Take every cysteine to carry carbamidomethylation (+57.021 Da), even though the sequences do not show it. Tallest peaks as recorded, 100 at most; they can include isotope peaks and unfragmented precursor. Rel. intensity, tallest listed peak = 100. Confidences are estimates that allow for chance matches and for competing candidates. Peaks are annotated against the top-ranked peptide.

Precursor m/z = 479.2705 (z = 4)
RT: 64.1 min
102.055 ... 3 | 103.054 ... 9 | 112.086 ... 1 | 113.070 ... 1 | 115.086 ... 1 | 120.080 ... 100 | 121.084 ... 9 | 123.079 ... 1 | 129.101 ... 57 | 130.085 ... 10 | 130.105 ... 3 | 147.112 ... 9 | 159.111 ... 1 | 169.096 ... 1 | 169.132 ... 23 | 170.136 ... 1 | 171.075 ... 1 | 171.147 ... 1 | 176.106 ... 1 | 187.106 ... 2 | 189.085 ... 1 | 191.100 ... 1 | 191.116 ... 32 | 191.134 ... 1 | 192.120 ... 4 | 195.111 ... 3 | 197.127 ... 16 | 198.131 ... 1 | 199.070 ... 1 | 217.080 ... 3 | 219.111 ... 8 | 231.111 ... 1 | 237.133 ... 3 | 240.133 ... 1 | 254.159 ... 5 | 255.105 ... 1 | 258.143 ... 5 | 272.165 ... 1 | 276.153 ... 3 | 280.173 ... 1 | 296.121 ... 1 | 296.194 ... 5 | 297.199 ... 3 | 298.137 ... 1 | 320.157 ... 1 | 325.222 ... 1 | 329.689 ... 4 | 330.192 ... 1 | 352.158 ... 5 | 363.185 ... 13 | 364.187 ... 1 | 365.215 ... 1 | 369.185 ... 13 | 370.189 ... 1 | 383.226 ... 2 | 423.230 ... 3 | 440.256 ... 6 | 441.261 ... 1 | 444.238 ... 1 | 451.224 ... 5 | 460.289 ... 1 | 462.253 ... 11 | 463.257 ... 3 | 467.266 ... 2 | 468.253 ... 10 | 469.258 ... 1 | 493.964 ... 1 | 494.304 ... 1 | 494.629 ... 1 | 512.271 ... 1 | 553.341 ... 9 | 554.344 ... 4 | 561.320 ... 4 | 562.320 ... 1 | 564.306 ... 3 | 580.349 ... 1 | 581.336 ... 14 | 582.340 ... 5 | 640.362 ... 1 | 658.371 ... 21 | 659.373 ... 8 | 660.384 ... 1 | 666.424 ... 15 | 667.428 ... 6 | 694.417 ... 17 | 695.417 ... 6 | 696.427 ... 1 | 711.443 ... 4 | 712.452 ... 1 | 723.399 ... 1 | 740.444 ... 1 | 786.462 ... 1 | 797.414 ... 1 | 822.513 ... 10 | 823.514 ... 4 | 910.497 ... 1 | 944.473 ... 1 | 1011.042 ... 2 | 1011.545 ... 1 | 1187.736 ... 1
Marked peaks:
- 147.112: y1
- 276.153: y2
- 363.185: y3
- 462.253: y4
- 561.320: y5
- 658.371: y6
- 329.689: y6(2+)
- 786.462: y7
- 740.444: y13(2+)
- 493.964: y13(3+)
- 219.111: b2
- 320.157: b3
- 129.101: y1-18
- 130.085: y1-17
- 258.143: y2-18
- 444.238: y4-18
- 640.362: y6-18
- 191.116: a2
- 159.111: internal-VS-28
- 169.096: internal-VS-18
- 169.132: internal-PV-28
- 187.106: internal-VS
- 189.085: internal-TD-28
- 197.127: internal-PV
- 199.070: internal-TD-18
- 217.080: internal-TD
- 254.159: internal-PR
- 296.194: internal-PVV
- 325.222: internal-KPV
- 369.185: internal-DPR
- 383.226: internal-PVVS
- 468.253: internal-PRDV
- 512.271: internal-PVVSE
- 581.336: internal-PRDVL
- 694.417: internal-PRDVLL
- 102.055: Imm-E
- 112.086: Imm-R-17
- 120.080: Imm-F
- 121.084: Imm-F iso1
- 130.105: y1-18 iso1
- 170.136: internal-PV-28 iso1
- 192.120: a2 iso1
- 198.131: internal-PV iso1
- 330.192: y6(2+) iso1
- 364.187: y3 iso1
- 370.189: internal-DPR iso1
- 463.257: y4 iso1
- 469.258: internal-PRDV iso1
- 562.320: y5 iso1
- 582.340: internal-PRDVL iso1
- 659.373: y6 iso1
- 695.417: internal-PRDVLL iso1
Suggested sequence: AFTDPRDVLLKPVVSEK
Posterior probability: 99%
Formula: C87H144N22O26
Calculated mass: 1913.0622 Da
Error: -4.9 ppm
Matched intensity: 78%
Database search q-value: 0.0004
Taxon: Streptomyces coelicolor
Neutral mass: 1913.053 Da

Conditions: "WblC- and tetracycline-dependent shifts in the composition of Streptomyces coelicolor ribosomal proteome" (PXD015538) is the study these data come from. Derived from Streptomyces coelicolor A3(2). Conditions of this sample: strain: A3(2); material: 70S ribosome fraction; genotype: wblC deletion mutant; treatment: tetracycline; dose: 0.25 µg/ml; time: 2 h. Cleaved with trypsin. Spectra from Q Exactive, fragmentation method HCD.